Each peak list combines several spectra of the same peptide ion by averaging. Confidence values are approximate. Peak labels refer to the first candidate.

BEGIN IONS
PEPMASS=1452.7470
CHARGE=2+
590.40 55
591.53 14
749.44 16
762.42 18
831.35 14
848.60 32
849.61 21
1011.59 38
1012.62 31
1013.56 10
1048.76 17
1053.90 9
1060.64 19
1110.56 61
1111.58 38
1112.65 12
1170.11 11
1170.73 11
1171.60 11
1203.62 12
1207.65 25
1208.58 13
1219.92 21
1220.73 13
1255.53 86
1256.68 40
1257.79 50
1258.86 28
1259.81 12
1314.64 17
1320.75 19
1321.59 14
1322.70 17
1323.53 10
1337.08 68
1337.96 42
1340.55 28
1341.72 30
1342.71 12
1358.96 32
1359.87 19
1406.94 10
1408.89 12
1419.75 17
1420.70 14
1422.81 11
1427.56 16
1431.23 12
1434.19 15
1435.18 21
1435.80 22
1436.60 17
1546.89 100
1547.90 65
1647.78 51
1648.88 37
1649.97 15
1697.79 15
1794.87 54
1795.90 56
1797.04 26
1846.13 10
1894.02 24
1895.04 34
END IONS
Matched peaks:
y5 590.40
y5 iso1 591.53
b4 749.44
y7 762.42
b5-NH3 831.35
b5 848.60
b5 iso1 849.61
b6 1011.59
b6 iso1 1012.62
y10 1060.64
b7 1110.56
b7 iso1 1111.58
y11 1207.65
y11 iso1 1208.58
b8 1257.79
b8 iso1 1258.86
y12 1320.75
y12 iso1 1321.59
b9-NH3 1341.72
b9-NH3 iso1 1342.71
b9 1358.96
b9 iso1 1359.87
y14 1546.89
y14 iso1 1547.90
y15 1647.78
y15 iso1 1648.88
b12 1697.79
y16 1794.87
y16 iso1 1795.90
y17 1894.02
What it could be:
1. (+304.21)-INC(+57.02)GVYVFTPEIFNAIGDVSTQR (0.99)
PTMs: an iTRAQ 8-plex tag on the N-terminus and carbamidomethylation on C3
Molecular formula: C123[13C]7H202N33[15N]O39S
Matched intensity: 59%
Bonds covered: 11 of 22

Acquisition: Sampled organism(s): Arabidopsis thaliana. Precursor fragmentation: CID. Fragments were measured at unit resolution, so match them within 0.5 m/z.